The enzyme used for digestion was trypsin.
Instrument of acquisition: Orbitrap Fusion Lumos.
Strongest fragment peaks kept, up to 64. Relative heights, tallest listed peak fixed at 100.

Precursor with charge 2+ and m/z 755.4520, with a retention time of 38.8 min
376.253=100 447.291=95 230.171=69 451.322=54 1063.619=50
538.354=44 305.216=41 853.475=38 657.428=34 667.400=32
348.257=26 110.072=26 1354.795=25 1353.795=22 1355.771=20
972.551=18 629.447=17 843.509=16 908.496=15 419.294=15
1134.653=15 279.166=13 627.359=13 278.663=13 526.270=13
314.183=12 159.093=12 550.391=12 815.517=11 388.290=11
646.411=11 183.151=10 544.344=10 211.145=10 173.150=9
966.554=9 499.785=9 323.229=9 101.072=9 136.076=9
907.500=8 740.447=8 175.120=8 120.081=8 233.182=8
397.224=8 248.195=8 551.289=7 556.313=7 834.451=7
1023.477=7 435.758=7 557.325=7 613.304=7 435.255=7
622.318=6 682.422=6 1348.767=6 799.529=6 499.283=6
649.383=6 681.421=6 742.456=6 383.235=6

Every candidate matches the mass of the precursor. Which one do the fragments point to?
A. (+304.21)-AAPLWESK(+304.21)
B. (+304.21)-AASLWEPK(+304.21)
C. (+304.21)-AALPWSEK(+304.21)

Option: A; peptide: (+304.21)-AAPLWESK(+304.21). The b and y ions that match come to 13 for A, 5 for B and 9 for C.

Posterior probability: 99%
Ion assignments: 451.322 y_1 +K(+304.21), 538.354 y_2 +S, 667.400 y_3 +E, 853.475 y_4 +W, 966.554 y_5 +L, 1063.619 y_6 +P, 1134.653 y_7 +A, 376.253 b_1 +(+304.21)-A, 447.291 b_2 +A, 544.344 b_3 +P, 657.428 b_4 +L, 843.509 b_5 +W, 972.551 b_6 +E, 649.383 y_3-H2O, 348.257 a_1, 419.294 a_2, 815.517 a_5, 183.151 int. PL-CO, 211.145 int. PL, 397.224 int. PLW, 526.270 int. PLWE, 613.304 int. PLWES, 159.093 immonium W, 305.216 intact tag